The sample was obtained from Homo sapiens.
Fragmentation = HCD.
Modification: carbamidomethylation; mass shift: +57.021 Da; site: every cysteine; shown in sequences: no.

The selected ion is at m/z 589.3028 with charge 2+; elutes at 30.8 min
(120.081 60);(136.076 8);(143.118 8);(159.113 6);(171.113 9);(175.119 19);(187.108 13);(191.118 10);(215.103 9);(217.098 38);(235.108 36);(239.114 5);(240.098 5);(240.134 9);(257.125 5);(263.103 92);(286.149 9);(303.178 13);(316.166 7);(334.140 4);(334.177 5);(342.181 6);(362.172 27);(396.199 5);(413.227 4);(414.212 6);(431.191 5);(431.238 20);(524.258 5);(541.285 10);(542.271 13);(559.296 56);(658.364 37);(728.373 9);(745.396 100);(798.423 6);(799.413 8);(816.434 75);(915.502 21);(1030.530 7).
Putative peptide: FDVASVQQQR
Assignment confidence: very strong, 99%
Mods: none
Chemical formula: C50H80N16O17
Calculated mass: 1176.5887 Da
Cleavages seen: 9 of 9
From protein: Perilipin-3 (PLIN3, O60664)
Location: 221-230
Organism: Homo sapiens
Precursor neutral mass: 1176.591 Da
Order not shown by the fragments: none
Ions assigned:
(120.081 60) (immonium F);(136.076 8) (?);(143.118 8) (int VA-CO);(159.113 6) (int SV-CO);(171.113 9) (int VA);(175.119 19) (y1);(187.108 13) (int SV);(191.118 10) (?);(215.103 9) (int DV);(217.098 38) (?);(235.108 36) (a2);(239.114 5) (?);(240.098 5) (?);(240.134 9) (?);(257.125 5) (int QQ);(263.103 92) (b2);(286.149 9) (y2-NH3);(303.178 13) (y2);(316.166 7) (?);(334.140 4) (?);(334.177 5) (a3);(342.181 6) (?);(362.172 27) (b3);(396.199 5) (?);(413.227 4) (y3-H2O);(414.212 6) (y3-NH3);(431.191 5) (?);(431.238 20) (y3);(524.258 5) (?);(541.285 10) (y4-H2O);(542.271 13) (y4-NH3);(559.296 56) (y4);(658.364 37) (y5);(728.373 9) (y6-NH3);(745.396 100) (y6);(798.423 6) (y7-H2O);(799.413 8) (y7-NH3);(816.434 75) (y7);(915.502 21) (y8);(1030.530 7) (y9).